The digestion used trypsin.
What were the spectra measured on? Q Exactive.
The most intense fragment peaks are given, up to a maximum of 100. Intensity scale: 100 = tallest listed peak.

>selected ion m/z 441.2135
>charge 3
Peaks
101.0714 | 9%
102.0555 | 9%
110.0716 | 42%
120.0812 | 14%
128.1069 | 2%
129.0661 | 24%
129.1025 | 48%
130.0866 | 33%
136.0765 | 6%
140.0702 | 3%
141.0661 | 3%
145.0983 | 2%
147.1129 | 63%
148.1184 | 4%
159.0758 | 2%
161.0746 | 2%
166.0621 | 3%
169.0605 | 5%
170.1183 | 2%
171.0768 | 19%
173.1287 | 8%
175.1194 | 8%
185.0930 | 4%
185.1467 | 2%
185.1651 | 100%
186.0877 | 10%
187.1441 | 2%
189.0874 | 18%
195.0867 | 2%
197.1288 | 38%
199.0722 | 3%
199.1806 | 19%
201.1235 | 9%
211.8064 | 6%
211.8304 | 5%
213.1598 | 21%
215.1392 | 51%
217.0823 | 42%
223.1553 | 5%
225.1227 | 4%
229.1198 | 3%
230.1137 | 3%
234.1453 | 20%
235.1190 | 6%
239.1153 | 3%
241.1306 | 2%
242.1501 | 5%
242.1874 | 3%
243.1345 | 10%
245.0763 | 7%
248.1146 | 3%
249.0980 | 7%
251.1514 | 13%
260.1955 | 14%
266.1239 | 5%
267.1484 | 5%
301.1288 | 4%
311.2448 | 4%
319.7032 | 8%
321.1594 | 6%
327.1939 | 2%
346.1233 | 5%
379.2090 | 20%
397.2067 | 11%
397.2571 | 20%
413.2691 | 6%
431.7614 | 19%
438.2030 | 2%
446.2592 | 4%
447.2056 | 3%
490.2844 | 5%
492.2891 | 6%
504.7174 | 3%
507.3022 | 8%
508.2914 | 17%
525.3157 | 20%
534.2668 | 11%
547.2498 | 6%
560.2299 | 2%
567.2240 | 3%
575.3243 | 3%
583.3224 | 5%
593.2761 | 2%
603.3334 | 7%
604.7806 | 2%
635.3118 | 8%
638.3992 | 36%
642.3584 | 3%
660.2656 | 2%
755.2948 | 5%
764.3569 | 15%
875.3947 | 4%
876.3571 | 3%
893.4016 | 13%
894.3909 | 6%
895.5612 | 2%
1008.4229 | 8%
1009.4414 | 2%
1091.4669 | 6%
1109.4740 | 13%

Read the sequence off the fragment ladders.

Precursor (3+) at m/z 441.2135: neutral mass 1320.619 Da.

y series (read from the C-terminus; start 19.018, water plus a proton):
y1 147.1129: +128.0951 = K
y2 234.1453: +87.0324 = S
y3 397.2067: +163.0614 = Y
y4 534.2668: +137.0601 = H
y5 635.3118: +101.0450 = T
y6 764.3569: +129.0451 = E
y7 893.4016: +129.0447 = E
y8 1008.4229: +115.0213 = possibly D
y9 1109.4740: +101.0511 = T
Last y -> MH+ (whole peptide): 212.15 = a gap that fits L/I + V (order open)

Combined: (212.15 Da)T(115.0213 Da)EETHYSK. These steps give only the mass of each gap.

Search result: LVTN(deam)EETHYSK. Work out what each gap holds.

LV weighs 212.152, for the gap of 212.15.
N(deam) weighs 115.027, for the gap of 115.0213.
Calculated mass 1320.620 Da; observed 1320.619 Da.

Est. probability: 99%
Identified fragments:
a2	185.1651
y1	147.1129
y1-H2O	129.1025
imm. H	110.0716
y1-NH3	130.0866
b2	213.1598
y2	234.1453
y6	764.3569
y9	1109.4740
y7	893.4016
y4	534.2668
y3	397.2067
imm. E	102.0555
y8	1008.4229
y5	635.3118
imm. Y	136.0765
y9-H2O	1091.4669
int TN(deam)E	346.1233
y7-H2O	875.3947
y8++	504.7174
y7++	447.2056
y7-H2O++	438.2030
y10++	604.7806